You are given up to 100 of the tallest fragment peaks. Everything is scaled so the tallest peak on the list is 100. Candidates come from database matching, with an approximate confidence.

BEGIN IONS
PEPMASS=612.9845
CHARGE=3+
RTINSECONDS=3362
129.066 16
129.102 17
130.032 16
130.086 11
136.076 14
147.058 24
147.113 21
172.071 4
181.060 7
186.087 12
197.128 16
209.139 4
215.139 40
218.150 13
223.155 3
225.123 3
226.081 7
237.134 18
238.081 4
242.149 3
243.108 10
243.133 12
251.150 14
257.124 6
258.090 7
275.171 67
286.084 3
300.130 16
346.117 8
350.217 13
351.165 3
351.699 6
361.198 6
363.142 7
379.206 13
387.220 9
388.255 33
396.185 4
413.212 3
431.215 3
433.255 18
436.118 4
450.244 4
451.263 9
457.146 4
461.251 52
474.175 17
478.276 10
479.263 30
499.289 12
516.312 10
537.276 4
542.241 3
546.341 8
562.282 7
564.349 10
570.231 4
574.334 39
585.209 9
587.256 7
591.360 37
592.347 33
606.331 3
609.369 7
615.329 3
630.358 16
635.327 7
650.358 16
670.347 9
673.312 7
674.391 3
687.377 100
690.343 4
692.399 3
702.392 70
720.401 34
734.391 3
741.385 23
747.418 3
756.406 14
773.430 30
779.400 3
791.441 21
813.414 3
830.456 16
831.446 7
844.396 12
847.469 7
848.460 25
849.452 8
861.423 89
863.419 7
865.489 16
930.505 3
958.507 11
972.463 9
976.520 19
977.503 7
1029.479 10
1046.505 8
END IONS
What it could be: {"EIVHLQAGQC(pam)GNQIGAK": "45%", "EIVHIQAGQC(pam)GNQIGAK": "45%"}
Mass alone cannot separate the I and L versions.
Peak labels (best match):
129.066: internal-AG
129.102: y1-H2O
130.086: y1-NH3
147.113: y1
172.071: internal-GN
186.087: internal-GQ
209.139: internal-VH-CO
215.139: a2
218.150: y2
223.155: internal-HL-CO
225.123: b2-H2O
237.134: internal-VH
242.149: internal-LQ
243.108: internal-NQ
243.133: b2
251.150: internal-HL
257.124: internal-QAG
275.171: y3
300.130: internal-GNQ
346.117: internal-C(pam)GN
350.217: internal-IVH
351.699: b6-H2O++
379.206: internal-HLQ
387.220: b7-H2O++
388.255: y4
413.212: internal-GNQI
431.215: y8++
450.244: internal-HLQA
451.263: a4
461.251: b4-H2O
474.175: internal-QC(pam)GN
478.276: internal-VHLQ
479.263: b4
499.289: y5-NH3
516.312: y5
564.349: a5
574.334: b5-H2O
592.347: b5
630.358: y6
670.347: y7-NH3
687.377: y7
702.392: b6-H2O
720.401: b6
773.430: b7-H2O
791.441: b7
830.456: b8-H2O
844.396: y8-NH3
848.460: b8
861.423: y8
958.507: b9-H2O
972.463: y9-NH3
976.520: b9
1029.479: y10-NH3
1046.505: y10

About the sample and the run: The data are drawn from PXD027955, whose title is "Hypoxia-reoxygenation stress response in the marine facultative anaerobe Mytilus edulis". The biological material was derived from Mytilus edulis. Protease used: trypsin. Instrument of acquisition: Q Exactive.